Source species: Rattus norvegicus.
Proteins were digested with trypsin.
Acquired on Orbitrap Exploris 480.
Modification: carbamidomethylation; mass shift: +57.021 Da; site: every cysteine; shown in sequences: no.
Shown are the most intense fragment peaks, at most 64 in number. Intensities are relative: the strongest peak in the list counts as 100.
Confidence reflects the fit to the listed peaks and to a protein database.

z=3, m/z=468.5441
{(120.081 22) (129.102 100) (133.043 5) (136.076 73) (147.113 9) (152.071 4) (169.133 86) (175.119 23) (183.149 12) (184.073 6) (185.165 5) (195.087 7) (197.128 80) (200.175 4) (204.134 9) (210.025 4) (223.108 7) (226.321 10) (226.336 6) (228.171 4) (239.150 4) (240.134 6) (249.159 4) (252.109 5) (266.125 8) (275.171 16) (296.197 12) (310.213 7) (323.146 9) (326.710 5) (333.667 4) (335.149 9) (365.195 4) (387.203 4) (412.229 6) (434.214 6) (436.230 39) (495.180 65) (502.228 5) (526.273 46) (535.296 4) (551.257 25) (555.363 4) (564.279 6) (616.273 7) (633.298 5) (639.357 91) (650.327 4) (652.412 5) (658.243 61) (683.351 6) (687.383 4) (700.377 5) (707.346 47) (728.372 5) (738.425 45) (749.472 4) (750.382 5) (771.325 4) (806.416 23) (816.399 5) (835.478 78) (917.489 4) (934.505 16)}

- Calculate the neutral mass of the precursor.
  In daltons, 1402.610, from (m/z − 1.00728) × 3.

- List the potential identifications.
  QKFDNLYCCR
Reliability: 0.99
Lower-ranked matches: nothing close

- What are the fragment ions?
  120.08 = b2-H2O++, 133.04 = Imm-C(cam), 136.08 = Imm-Y, 175.12 = y1, 239.15 = b2-H2O, 240.13 = b2-NH3, 335.15 = y2, 387.20 = b3-NH3, 495.18 = y3, 502.23 = b4-NH3, 616.27 = b5-NH3, 633.30 = b5, 658.24 = y4, 728.37 = b6-H2O, 771.33 = y5

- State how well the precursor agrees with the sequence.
  The theoretical m/z is 468.5447, which gives an error of -1.2 ppm.

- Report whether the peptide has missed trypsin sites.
  1 found, after K2.